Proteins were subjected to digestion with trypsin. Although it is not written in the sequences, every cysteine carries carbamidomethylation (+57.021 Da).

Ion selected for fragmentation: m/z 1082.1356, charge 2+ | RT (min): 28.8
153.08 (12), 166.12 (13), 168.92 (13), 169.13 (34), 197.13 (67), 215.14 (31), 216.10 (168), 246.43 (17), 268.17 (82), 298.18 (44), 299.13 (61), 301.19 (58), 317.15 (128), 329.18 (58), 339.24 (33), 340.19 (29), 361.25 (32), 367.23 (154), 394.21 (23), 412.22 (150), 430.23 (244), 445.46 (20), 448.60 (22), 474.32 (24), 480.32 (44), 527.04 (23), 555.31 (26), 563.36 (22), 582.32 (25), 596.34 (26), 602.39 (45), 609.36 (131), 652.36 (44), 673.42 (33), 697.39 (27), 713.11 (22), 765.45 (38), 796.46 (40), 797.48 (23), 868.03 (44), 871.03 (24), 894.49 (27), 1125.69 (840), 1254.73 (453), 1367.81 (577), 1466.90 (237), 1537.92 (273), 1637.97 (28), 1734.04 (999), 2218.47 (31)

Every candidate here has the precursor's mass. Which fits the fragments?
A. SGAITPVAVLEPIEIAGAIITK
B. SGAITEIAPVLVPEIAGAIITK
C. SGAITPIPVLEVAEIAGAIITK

SGAITPVAVLEPIEIAGAIITK, option A. Matching b and y ions: 15 for A, 8 for B and 8 for C.

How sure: 99%
What each peak is: internal PV-CO (169.13), internal PV (197.13), internal IT (215.14), b3 (216.10), internal PVA (268.17), internal TPV (298.18), a4 (301.19), b4 (329.18), internal LEP (340.19), y3 (361.25), internal PVAV (367.23), b5-H2O (412.22), b5 (430.23), y4 (474.32), internal PVAVL (480.32), y6 (602.39), internal PVAVLE (609.36), y7 (673.42), b8 (697.39), b9 (796.46), y11 (1125.69), y12 (1254.73), y13 (1367.81), y14 (1466.90), y15 (1537.92), y17 (1734.04)